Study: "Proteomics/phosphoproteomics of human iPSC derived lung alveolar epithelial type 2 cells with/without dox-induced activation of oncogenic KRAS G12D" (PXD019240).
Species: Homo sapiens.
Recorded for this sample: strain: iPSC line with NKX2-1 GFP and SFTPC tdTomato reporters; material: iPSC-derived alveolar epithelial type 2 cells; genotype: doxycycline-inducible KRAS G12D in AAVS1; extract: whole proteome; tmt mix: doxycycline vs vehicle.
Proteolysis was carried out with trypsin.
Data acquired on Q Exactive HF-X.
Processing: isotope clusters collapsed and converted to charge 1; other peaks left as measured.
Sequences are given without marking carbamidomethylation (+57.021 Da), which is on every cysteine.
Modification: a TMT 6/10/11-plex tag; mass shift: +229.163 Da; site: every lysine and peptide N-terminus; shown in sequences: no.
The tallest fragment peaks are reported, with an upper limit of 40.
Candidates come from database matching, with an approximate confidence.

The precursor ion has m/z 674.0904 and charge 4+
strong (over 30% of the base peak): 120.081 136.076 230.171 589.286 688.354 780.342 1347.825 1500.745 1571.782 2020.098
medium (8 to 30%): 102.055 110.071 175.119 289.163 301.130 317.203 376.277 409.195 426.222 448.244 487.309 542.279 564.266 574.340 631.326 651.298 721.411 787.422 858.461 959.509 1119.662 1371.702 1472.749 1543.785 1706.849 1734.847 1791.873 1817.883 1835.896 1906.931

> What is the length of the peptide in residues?
Residues: 19.

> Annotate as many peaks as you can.
102.055  E immonium
110.071  H immonium
120.081  F immonium
136.076  Y immonium
175.119  y1
230.171  tag ion
289.163  y2
301.130  YH internal
317.203  b1
409.195  y3-NH3
426.222  y3
487.309  KE internal
564.266  b3
574.340  SKE internal
589.286  y4
651.298  b4
688.354  y5
721.411  EFSK internal
780.342  b5
787.422  y6
858.461  y7
959.509  y8
1371.702  b8
1472.749  a9
1500.745  b9
1543.785  a10
1571.782  b10
1706.849  a11
1734.847  b11
1817.883  b12-H2O
1835.896  b12
1906.931  b13

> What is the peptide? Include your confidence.
SSCSEFSKEAYTAVVYHNR [high, 99%]

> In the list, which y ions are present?
y1, y2, y3, y4, y5, y6, y7 and y8.